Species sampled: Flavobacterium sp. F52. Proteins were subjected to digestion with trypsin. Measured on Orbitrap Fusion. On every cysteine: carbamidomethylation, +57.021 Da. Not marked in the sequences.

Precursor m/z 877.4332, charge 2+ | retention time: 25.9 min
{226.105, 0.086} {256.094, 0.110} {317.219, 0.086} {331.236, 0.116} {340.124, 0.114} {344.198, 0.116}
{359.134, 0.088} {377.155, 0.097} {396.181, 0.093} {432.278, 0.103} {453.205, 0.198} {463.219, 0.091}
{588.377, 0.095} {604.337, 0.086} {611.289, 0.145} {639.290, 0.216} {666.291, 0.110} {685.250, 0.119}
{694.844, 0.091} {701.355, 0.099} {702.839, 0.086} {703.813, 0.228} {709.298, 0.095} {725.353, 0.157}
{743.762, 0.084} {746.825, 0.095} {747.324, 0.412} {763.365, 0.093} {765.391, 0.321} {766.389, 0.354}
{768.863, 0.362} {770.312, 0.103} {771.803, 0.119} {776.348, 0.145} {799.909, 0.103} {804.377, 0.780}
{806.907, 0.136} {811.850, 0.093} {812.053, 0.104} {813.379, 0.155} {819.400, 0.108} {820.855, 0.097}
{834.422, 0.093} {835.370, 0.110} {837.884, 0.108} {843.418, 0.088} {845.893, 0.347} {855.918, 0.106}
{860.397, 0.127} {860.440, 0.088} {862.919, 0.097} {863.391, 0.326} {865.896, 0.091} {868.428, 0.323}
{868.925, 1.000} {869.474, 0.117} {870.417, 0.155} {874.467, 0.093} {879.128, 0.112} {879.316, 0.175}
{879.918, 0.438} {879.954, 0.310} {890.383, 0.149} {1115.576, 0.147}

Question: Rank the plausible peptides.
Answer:
1) SHDLWHNEFKELAK, almost certain

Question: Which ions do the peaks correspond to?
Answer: precursor-NH3++ 868.93; b13++ 804.38; b12++ 768.86; precursor-H2O++ 868.43; y12++ 765.39; b11-NH3++ 703.81; b5 639.29; b4 453.21; b7 890.38; y9 1115.58; a5 611.29; b6 776.35; y3 331.24; b3 340.12; y5 588.38

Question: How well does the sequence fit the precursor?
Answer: Calculation gives m/z 877.4365, hence an error of -3.7 ppm.